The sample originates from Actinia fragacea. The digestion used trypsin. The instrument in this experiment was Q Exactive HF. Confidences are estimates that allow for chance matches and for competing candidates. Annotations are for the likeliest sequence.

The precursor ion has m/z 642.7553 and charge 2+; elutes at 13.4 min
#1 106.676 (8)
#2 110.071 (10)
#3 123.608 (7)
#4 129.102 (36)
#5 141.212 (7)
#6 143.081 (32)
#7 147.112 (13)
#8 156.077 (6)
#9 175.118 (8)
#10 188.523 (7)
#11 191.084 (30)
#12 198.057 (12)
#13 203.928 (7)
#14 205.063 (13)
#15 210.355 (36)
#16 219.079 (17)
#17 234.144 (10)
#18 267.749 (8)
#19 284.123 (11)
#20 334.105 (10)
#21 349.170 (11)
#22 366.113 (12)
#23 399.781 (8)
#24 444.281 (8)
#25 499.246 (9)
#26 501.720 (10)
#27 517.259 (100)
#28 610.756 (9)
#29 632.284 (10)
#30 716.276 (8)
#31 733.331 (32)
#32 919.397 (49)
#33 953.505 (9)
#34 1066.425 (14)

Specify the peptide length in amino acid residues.
Residues: 12.

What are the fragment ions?
y1 = 147.112, y2 = 234.144, y3 = 349.170, y5 = 517.259, y6 = 632.284, y7 = 733.331, y9 = 919.397, y10 = 1066.425, b2 = 219.079, b3 = 366.113, y1-H2O = 129.102, y5-H2O = 499.246, a2 = 191.084, parent-CH4SO(2+) = 610.756, M(ox)G internal = 205.063, DPA internal = 284.123, M(ox)GE internal = 334.105

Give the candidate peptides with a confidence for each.
SMM(ox)GETDPADSK - almost certain

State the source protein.
Nucleoside diphosphate kinase (LOC116296968, A0A6P8I8H1, Actinia tenebrosa), residues 90 to 101.

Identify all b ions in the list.
b2 and b3.

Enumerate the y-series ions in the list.
y1, y2, y3, y5, y6, y7, y9 and y10.

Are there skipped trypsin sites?
None.